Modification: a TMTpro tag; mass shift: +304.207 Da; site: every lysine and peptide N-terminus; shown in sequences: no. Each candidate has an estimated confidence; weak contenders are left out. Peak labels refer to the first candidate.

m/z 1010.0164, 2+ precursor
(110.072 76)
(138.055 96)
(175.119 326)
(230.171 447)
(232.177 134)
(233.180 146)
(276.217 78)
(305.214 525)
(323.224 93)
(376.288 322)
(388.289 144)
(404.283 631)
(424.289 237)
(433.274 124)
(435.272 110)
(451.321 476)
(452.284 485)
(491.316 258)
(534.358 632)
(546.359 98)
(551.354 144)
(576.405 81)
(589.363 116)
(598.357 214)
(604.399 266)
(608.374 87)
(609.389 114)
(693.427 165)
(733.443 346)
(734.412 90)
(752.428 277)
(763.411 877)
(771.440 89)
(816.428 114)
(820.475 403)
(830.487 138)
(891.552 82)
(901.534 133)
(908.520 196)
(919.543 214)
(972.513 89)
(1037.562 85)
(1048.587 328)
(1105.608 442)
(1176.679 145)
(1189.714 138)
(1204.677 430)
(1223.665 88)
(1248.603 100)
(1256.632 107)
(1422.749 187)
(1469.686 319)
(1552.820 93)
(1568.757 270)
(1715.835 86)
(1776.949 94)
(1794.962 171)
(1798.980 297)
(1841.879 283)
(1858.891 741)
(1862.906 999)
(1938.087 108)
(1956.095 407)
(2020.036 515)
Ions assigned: 763.411 is y6 | 305.214 is tag ion | 452.284 is b1 | 175.119 is y1 | 424.289 is a1 | 551.354 is b2 | 435.272 is y3 | 1256.632 is b8 | 1248.603 is y10 | 771.440 is b4 | 608.374 is b3
Peptide candidates:
- FVGYNQQDAQEFLR - 0.99
Modifications: only the fixed ones
Precursor mass error: +0.0 ppm
Intensity explained: 19%
Cleavages seen: 7 of 13
Source protein: Ubiquitin carboxyl-terminal hydrolase 2 (USP2, O75604)
Protein's organism: Homo sapiens
Observed mass: 2018.018 Da

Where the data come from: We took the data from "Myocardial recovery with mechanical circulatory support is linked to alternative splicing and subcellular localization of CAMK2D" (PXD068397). The material is from Homo sapiens. Digestion enzyme: trypsin. Instrument of acquisition: Q Exactive HF-X. Processing: isotope clusters collapsed and converted to charge 1; other peaks left as measured.